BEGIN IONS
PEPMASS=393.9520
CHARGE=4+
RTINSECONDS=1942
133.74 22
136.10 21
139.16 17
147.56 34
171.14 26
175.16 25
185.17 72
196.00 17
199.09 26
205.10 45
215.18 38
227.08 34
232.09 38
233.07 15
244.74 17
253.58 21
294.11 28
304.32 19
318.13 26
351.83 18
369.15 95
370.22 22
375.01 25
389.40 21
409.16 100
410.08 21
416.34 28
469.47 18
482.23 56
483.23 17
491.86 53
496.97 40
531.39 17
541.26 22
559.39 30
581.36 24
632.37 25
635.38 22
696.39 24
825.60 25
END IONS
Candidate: RHDPELEDVLHGR
Assignment confidence: 0.99
Modified residues: none | Theoretical neutral mass: 1571.7805 Da | Precursor mass error: -1.0 ppm | Share of listed intensity explained: 59% | Source protein: Phosphoenolpyruvate carboxylase (ppc, A0A1S1P929) | Location: 44-56 | Precursor neutral mass: 1571.779 Da | Order not shown by the fragments: R1-H2
Fragment assignments:
b2^2+: 147.56
y1: 175.16
y3^2+: 185.17
b3^2+: 205.10
y2: 232.09
b4^2+: 253.58
b2: 294.11
b5^2+: 318.13
y3: 369.15
y3 M+1: 370.22
b6^2+: 375.01
b3: 409.16
b3 M+1: 410.08
y4: 482.23
y4 M+1: 483.23
b8^2+: 496.97
y5: 581.36
b5: 635.38
y6: 696.39

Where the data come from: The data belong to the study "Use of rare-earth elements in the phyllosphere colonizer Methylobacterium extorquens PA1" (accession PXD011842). Sample organism: Methylorubrum extorquens PA1. Experimental condition: strain: PA1; material: bacterial cells. Digested with trypsin. Acquisition details: instrument Orbitrap Fusion, fragmentation HCD. Fragment m/z values are accurate only to about 0.5.